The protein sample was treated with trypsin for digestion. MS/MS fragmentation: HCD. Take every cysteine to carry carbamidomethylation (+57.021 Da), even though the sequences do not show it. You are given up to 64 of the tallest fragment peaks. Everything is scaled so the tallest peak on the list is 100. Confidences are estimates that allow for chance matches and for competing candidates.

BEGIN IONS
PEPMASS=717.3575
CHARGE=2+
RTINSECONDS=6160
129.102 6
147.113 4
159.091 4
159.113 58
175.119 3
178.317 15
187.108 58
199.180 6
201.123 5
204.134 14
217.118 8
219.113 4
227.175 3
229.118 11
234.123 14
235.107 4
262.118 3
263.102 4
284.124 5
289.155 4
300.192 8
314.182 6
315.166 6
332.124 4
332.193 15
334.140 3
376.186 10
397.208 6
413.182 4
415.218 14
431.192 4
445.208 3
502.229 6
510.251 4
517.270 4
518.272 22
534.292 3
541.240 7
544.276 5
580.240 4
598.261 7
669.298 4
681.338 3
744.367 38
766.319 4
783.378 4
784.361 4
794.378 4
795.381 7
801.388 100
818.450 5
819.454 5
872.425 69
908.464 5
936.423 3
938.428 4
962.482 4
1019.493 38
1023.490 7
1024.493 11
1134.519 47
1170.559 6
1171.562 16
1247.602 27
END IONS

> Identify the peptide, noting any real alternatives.
SVLDFAGPEWQGK (99%)

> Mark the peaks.
147.113 y1 | 204.134 y2 | 332.193 y3 | 518.272 y4 | 744.367 y6 | 801.388 y7 | 872.425 y8 | 1019.493 y9 | 510.251 y9(2+) | 1134.519 y10 | 1247.602 y11 | 187.108 b2 | 300.192 b3 | 415.218 b4 | 129.102 y1-18 | 314.182 y3-18 | 315.166 y3-17 | 783.378 y7-18 | 784.361 y7-17 | 397.208 b4-18 | 544.276 b5-18 | 159.113 a2 | 201.123 internal LD-28 | 219.113 internal FA | 229.118 internal LD | 235.107 internal DF-28 | 263.102 internal DF | 284.124 internal GPE | 334.140 internal DFA | 376.186 internal LDF | 413.182 internal PEW | 541.240 internal PEWQ | 598.261 internal PEWQG | 159.091 Imm-W

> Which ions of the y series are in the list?
y1, y2, y3, y4, y6, y7, y8, y9, y10 and y11.